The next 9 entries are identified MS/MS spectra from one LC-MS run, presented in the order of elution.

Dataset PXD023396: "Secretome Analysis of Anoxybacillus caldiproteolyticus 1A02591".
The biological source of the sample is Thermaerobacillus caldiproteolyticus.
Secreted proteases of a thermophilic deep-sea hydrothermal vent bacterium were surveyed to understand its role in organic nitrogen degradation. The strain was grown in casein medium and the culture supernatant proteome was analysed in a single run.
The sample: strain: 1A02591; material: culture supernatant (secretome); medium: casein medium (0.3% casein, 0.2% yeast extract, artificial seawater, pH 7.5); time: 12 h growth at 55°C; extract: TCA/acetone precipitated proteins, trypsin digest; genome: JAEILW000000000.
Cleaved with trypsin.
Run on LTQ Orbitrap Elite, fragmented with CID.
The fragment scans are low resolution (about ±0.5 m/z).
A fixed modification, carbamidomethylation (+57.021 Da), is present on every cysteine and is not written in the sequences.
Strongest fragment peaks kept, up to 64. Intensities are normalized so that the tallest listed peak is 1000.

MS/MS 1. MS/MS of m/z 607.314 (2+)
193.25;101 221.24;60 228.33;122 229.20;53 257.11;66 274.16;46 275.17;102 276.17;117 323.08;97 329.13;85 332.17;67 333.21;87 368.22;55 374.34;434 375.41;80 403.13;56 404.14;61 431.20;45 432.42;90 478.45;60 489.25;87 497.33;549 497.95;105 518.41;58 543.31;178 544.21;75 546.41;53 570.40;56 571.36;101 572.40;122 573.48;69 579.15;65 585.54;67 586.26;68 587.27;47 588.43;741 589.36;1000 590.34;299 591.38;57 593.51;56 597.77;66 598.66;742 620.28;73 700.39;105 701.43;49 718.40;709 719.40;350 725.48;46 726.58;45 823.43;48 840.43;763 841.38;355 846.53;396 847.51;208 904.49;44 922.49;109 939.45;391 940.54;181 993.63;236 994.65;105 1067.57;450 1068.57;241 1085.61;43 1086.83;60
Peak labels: 275.17 y(2), 374.34 y(3), 489.25 y(4), 718.40 y(6), 846.53 y(7), 993.63 y(8), 497.33 y(8) 2+, 221.24 b(2), 368.22 b(3), 725.48 b(6), 840.43 b(7), 939.45 b(8), 1067.57 b(9), 700.39 y(6)-H2O, 823.43 b(7)-NH3, 922.49 b(8)-NH3, 193.25 a(2), 598.66 p-H2O 2+, 375.41 y(3) isotope, 719.40 y(6) isotope, 841.38 b(7) isotope, 847.51 y(7) isotope, 940.54 b(8) isotope, 994.65 y(8) isotope, 1068.57 b(9) isotope
Ranked matches:
1. GYFKDNDVKK (confident)
Formula: C55H84N14O17; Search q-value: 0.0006; Order not shown by the fragments: G1-Y2, D5-N6

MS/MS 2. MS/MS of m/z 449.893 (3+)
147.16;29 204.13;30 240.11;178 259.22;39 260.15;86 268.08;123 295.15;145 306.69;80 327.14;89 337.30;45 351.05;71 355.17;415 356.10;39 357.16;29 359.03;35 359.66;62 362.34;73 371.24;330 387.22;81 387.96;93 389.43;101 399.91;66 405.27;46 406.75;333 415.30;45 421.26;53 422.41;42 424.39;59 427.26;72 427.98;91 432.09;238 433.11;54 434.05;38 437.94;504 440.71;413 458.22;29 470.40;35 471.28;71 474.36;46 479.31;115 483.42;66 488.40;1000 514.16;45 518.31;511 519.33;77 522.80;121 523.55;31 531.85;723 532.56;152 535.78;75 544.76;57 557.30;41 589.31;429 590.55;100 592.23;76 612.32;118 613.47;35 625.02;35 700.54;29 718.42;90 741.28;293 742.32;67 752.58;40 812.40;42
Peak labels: 147.16 y(1), 260.15 y(2), 389.43 y(3), 518.31 y(4), 589.31 y(5), 295.15 y(5) 2+, 718.42 y(6), 359.66 y(6) 2+, 424.39 y(7) 2+, 488.40 y(8) 2+, 531.85 y(9) 2+, 387.96 y(10) 3+, 544.76 b(10) 2+, 479.31 y(8)-H2O 2+, 522.80 y(9)-H2O 2+, 268.08 b(3)-H2O, 612.32 b(6)-H2O, 812.40 b(8)-H2O, 355.17 y(9) 3+ or b(4)-H2O, 371.24 b(7)-H2O 2+ or y(3)-H2O, 519.33 y(4) isotope, 613.47 b(6)-H2O isotope
Ranked matches:
1. EGVSKEEAEEIK (confident)
Formula: C56H94N14O24; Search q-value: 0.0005; Order not shown by the fragments: E1-G2

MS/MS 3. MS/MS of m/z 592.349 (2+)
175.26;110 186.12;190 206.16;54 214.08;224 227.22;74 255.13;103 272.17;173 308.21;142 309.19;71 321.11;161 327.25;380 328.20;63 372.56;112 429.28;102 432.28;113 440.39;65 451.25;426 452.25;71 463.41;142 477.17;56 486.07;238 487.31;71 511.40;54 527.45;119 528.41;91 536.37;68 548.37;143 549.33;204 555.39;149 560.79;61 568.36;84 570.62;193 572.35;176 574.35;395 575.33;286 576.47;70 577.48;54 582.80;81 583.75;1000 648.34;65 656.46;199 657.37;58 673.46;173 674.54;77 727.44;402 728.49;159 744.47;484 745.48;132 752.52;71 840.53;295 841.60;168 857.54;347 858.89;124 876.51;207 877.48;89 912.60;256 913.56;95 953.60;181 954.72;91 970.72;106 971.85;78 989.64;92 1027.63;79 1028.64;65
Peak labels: 175.26 y(1), 272.17 y(2), 572.35 y(5), 673.46 y(6), 744.47 y(7), 857.54 y(8), 429.28 y(8) 2+, 970.72 y(9), 486.07 y(9) 2+, 214.08 b(2), 327.25 b(3), 440.39 b(4), 511.40 b(5), 912.60 b(9), 555.39 y(5)-NH3, 727.44 y(7)-NH3, 840.53 y(8)-NH3, 953.60 y(9)-NH3, 186.12 a(2), 583.75 p-H2O 2+, 674.54 y(6) isotope, 728.49 y(7)-NH3 isotope, 745.48 y(7) isotope, 841.60 y(8)-NH3 isotope, 913.56 b(9) isotope, 954.72 y(9)-NH3 isotope, 971.85 y(9) isotope
Ranked matches:
1. NVIIATGSRPR (confident)
Formula: C50H90N18O15; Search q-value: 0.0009; Order not shown by the fragments: N1-V2, G7-R9

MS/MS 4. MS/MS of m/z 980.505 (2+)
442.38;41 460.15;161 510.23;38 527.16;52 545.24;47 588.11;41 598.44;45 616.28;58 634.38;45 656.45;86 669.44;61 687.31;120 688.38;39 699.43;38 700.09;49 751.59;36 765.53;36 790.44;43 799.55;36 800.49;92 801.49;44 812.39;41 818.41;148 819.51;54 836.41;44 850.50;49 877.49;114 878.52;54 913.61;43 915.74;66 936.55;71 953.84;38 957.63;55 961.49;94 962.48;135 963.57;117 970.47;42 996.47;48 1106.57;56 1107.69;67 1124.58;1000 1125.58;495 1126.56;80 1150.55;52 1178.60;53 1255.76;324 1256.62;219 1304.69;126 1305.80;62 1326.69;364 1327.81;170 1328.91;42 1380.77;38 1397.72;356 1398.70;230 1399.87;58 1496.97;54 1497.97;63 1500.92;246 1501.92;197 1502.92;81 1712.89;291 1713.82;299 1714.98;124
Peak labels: 460.15 y(4), 656.45 y(6), 812.39 y(7), 913.61 y(8), 1124.58 y(10), 1255.76 y(11), 1326.69 y(12), 1397.72 y(13), 699.43 y(13) 2+, 1496.97 y(14), 634.38 b(7), 836.41 b(9), 1304.69 b(13), 1500.92 b(15), 1712.89 b(17), 442.38 y(4)-H2O, 1106.57 y(10)-H2O, 1107.69 y(10)-NH3, 1380.77 y(13)-NH3, 545.24 b(6)-H2O, 616.28 b(7)-H2O, 687.31 b(8)-H2O, 818.41 b(9)-H2O, 688.38 b(8)-H2O isotope, 819.51 b(9)-H2O isotope, 1125.58 y(10) isotope, 1256.62 y(11) isotope, 1305.80 b(13) isotope, 1327.81 y(12) isotope, 1398.70 y(13) isotope, 1497.97 y(14) isotope, 1501.92 b(15) isotope, 1713.82 b(17) isotope
Ranked matches:
1. GGFTTVAAMPNTRPVPDTK (confident)
Formula: C85H138N24O27S; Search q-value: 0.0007; Order not shown by the fragments: G1-T5, P10-N11, P14-V15, P16-D17, T18-K19

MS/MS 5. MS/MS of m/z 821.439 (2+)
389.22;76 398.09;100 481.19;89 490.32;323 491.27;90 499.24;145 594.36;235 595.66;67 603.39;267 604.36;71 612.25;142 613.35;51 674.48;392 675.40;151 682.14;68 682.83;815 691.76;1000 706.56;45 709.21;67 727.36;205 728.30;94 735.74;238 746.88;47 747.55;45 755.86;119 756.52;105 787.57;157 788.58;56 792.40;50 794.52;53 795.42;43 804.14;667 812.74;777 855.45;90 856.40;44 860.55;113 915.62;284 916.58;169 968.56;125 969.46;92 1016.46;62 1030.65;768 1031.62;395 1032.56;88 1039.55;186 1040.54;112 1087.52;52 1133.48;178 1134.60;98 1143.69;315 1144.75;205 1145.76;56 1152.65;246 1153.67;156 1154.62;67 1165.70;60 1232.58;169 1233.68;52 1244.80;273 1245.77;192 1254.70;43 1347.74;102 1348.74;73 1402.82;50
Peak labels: 389.22 y(3), 490.32 y(4), 603.39 y(5), 674.48 y(6), 787.57 y(7), 915.62 y(8), 1030.65 y(9), 1143.69 y(10), 1244.80 y(11), 691.76 y(12) 2+, 398.09 b(3), 499.24 b(4), 612.25 b(5), 727.36 b(6), 855.45 b(7), 968.56 b(8), 1039.55 b(9), 1152.65 b(10), 481.19 b(4)-H2O, 594.36 b(5)-H2O, 709.21 b(6)-H2O, 812.74 p-H2O 2+, 491.27 y(4) isotope, 604.36 y(5) isotope, 613.35 b(5) isotope, 675.40 y(6) isotope, 728.30 b(6) isotope, 788.58 y(7) isotope, 856.40 b(7) isotope, 916.58 y(8) isotope, 969.46 b(8) isotope, 1031.62 y(9) isotope, 1040.54 b(9) isotope, 1144.75 y(10) isotope, 1153.67 b(10) isotope, 1245.77 y(11) isotope
Ranked matches:
1. MEHTIDQLAITTIR (confident)
Formula: C70H120N20O23S; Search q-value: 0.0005; Order not shown by the fragments: M1-E2, T12-R14

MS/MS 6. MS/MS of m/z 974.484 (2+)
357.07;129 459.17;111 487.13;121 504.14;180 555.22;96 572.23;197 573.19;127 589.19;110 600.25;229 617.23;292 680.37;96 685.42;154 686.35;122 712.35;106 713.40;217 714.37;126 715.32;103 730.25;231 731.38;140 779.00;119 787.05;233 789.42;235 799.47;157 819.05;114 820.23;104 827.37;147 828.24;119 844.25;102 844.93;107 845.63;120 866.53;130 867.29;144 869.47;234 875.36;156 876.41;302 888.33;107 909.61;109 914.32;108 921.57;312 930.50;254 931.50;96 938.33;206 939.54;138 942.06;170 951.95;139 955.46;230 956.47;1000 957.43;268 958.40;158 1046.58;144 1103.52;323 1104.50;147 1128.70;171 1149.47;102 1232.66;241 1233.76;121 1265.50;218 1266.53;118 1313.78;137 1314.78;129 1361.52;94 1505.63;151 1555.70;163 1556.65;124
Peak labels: 888.33 y(8), 1046.58 y(10), 1103.52 y(11), 1232.66 y(12), 1361.52 y(13), 1505.63 y(15), 819.05 y(16) 2+, 875.36 y(17) 2+, 845.63 b(8), 827.37 b(8)-H2O, 1104.50 y(11) isotope, 1233.76 y(12) isotope
Ranked matches:
1. VVLMGSEEGGTEIEEVAAK (probable)
Formula: C82H138N20O32S; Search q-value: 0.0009; Order not shown by the fragments: G5-S6, G10-T11, E12-K19

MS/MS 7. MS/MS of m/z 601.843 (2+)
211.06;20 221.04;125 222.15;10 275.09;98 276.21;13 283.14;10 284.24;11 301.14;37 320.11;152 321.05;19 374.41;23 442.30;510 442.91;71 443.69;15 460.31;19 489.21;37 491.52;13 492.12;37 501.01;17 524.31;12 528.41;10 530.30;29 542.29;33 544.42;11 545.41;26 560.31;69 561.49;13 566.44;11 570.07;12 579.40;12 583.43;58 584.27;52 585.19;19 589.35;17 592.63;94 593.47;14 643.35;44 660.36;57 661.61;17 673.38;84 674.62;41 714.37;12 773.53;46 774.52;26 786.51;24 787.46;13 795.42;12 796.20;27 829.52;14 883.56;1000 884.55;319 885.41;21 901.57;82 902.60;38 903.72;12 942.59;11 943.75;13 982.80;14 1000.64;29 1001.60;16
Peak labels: 374.41 y(4), 489.21 y(5), 560.31 y(6), 673.38 y(7), 786.51 y(8), 883.56 y(9), 442.30 y(9) 2+, 221.04 b(2), 320.11 b(3), 530.30 b(5), 643.35 b(6), 542.29 y(6)-H2O, 592.63 p-H2O 2+, 561.49 y(6) isotope, 787.46 y(8) isotope, 884.55 y(9) isotope
Ranked matches:
1. YGVPIIADGGIK (confident)
Formula: C56H91N13O16; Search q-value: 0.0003; Order not shown by the fragments: Y1-G2, G9-K12

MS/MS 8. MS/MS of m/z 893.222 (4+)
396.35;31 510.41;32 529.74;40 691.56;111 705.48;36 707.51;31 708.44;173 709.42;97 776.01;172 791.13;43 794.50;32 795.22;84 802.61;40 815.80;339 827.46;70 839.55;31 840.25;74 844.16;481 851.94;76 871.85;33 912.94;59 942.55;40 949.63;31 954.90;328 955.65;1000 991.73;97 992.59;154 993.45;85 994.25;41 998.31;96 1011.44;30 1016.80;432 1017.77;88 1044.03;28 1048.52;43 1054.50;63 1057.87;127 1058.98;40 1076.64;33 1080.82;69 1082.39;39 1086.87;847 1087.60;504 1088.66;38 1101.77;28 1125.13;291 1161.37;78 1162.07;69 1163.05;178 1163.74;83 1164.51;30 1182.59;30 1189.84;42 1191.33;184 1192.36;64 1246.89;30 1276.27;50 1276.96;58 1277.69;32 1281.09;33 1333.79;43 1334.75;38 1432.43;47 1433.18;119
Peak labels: 802.61 y(7), 827.46 y(15) 2+, 942.55 y(17) 2+, 1057.87 y(19) 2+, 1163.05 y(21) 2+, 1191.33 y(22) 2+, 1276.27 y(24) 2+, 1333.79 y(25) 2+, 954.90 y(27) 3+, 1016.80 y(29) 3+, 1086.87 y(31) 3+, 708.44 b(7), 1076.64 b(11), 1189.84 b(12), 844.16 b(17) 2+, 1087.60 b(21) 2+, 1433.18 b(28) 2+, 991.73 y(28)-H2O 3+ or a(10), 709.42 b(7) isotope
Ranked matches:
1. VVNPLGQPVDGLGPIETTETRPIESPAPGVMDRK (confident)
Formula: C155H257N43O51S; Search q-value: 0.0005; Order not shown by the fragments: V1-N3, P4-L5, G6-Q7, P8-V9, P14-I15, E16-T17, T18-E19, T20-R21, P22-A27, G29-K34

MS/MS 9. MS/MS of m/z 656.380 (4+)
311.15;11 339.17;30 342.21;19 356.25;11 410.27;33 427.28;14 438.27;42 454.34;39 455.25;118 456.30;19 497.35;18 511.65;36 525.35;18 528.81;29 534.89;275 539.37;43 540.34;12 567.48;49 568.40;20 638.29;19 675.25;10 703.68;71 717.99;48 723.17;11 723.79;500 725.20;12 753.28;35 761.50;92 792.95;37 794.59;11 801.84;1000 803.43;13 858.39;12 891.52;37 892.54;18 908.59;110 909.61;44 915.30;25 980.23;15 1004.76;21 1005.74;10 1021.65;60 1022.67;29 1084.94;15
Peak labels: 703.68 y(13) 2+, 753.28 y(14) 2+, 801.84 y(15) 2+, 534.89 y(15) 3+, 915.30 y(17) 2+, 723.79 y(20) 3+, 761.50 y(21) 3+, 455.25 b(5), 908.59 b(9), 1021.65 b(10), 438.27 b(5)-NH3, 891.52 b(9)-NH3, 456.30 b(5) isotope, 892.54 b(9)-NH3 isotope, 909.61 b(9) isotope, 1022.67 b(10) isotope
Ranked matches:
1. VGNALPLENIPVGTLVHNIELKPGK (probable)
Formula: C119H200N32O34; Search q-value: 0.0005; Order not shown by the fragments: V1-A4, P6-E8, G13-K25